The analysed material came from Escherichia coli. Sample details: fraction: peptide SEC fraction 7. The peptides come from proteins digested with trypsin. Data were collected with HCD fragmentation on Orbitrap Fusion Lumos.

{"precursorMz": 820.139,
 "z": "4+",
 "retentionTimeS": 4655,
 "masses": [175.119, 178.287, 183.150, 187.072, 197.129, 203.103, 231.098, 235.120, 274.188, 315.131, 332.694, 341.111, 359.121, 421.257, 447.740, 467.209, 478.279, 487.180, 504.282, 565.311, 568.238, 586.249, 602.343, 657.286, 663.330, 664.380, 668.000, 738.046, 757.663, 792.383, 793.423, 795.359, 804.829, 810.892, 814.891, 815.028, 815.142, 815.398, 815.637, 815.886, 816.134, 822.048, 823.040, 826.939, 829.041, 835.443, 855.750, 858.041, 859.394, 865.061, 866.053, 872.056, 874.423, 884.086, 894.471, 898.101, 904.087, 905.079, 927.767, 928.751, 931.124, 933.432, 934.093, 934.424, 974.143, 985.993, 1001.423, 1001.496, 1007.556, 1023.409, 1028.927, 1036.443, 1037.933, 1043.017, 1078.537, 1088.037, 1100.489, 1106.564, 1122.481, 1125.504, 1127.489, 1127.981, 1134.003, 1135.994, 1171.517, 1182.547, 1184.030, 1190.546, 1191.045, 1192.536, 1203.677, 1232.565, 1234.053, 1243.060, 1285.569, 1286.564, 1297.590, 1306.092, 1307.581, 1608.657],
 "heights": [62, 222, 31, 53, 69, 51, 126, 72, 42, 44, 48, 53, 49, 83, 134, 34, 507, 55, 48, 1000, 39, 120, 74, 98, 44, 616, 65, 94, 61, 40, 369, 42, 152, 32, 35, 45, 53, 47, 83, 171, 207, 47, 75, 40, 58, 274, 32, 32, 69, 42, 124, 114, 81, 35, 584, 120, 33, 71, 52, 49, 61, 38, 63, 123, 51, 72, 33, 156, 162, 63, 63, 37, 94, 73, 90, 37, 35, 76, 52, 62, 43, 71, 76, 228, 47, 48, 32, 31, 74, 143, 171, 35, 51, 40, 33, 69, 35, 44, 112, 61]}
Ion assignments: y1 (175.119), y2 (274.188), y3 (421.257), y4 (478.279), y5 (565.311), y6 (664.380), y6²⁺ (332.694), y7 (793.423), y8 (894.471), y8²⁺ (447.740), y9 (1007.556), y9²⁺ (504.282), y11 (1203.677), y11²⁺ (602.343), y15²⁺ (835.443), y17²⁺ (985.993), y18²⁺ (1043.017), y19²⁺ (1078.537), y24³⁺ (874.423), y25³⁺ (898.101), y26³⁺ (931.124), b4 (359.121), b5 (487.180), b6 (586.249), b7 (657.286), b11 (1023.409), b12 (1122.481), b16 (1608.657), b20²⁺ (1037.933), b22²⁺ (1135.994), b23²⁺ (1192.536), b24²⁺ (1243.060), b25²⁺ (1307.581), b4-H2O (341.111), b6-H2O (568.238), b20-H2O²⁺ (1028.927), b22-NH3²⁺ (1127.489), b23-NH3²⁺ (1184.030), b24-H2O²⁺ (1234.053), precursor-H2O⁴⁺ (815.637), precursor-NH3⁴⁺ (815.886), int. GE (187.072), int. PV (197.129), int. TE-CO (203.103), int. TE (231.098), int. PH (235.120), int. GEQ (315.131), int. PHTM (467.209), int. PHTMPV (663.330), precursor-NH3⁴⁺ M+1 (816.134)
Likeliest peptide: GDGEQVAGGETVANWDPHTMPVITEVSGFVR with a sodium ion in place of a proton (+21.982 Da); the site is not settled - 90%
From protein: DNA-directed RNA polymerase subunit beta' (rpoC, P0A8T8) | Species: Escherichia coli